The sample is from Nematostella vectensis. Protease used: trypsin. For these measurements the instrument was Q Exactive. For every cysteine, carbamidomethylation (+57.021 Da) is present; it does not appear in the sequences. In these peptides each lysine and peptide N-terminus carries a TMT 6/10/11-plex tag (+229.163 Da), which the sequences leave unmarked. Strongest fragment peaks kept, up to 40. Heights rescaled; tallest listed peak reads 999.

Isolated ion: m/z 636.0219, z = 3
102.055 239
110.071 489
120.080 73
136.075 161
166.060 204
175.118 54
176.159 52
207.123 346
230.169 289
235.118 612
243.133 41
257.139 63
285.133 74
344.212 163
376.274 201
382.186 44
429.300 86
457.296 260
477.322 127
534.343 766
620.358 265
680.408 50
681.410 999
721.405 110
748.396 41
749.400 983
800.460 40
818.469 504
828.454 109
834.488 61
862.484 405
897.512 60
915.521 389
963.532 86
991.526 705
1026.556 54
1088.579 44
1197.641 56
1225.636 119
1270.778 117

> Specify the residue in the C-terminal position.
Lysine, i.e. K.

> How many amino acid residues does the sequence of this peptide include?
12 residues in total.

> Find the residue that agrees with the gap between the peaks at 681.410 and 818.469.
Observed difference: 137.059. Matching residue: histidine (H). Residue mass: 137.059.

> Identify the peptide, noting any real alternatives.
NIYEIEPHFGTK (99%)

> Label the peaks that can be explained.
376.274 (y1 +K), 477.322 (y2 +T), 534.343 (y3 +G), 681.410 (y4 +F), 818.469 (y5 +H), 915.521 (y6 +P), 344.212 (b1 +N), 457.296 (b2 +I), 620.358 (b3 +Y), 749.400 (b4 +E), 862.484 (b5 +I), 991.526 (b6 +E), 1088.579 (b7 +P), 1225.636 (b8 +H), 800.460 (y5-H2O), 897.512 (y6-H2O), 1026.556 (y7-H2O), 429.300 (a2), 721.405 (a4), 834.488 (a5), 963.532 (a6), 1197.641 (a8), 207.123 (internal-PH-CO), 235.118 (internal-PH), 243.133 (internal-EI), 257.139 (internal-HF-CO), 285.133 (internal-HF), 382.186 (internal-PHF), 102.055 (imm(E)), 110.071 (imm(H)), 120.080 (imm(F)), 136.075 (imm(Y)), 230.169 (intact tag)

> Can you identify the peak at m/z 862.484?
The peak at m/z 862.484 comes from b5, that is, the first 5 residues (NIYEI), charge 1+.

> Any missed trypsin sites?
Missed cleavages: none.

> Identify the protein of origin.
alpha-amylase (NEMVEDRAFT_v1g244710, A7SEK4), residues 99 to 110.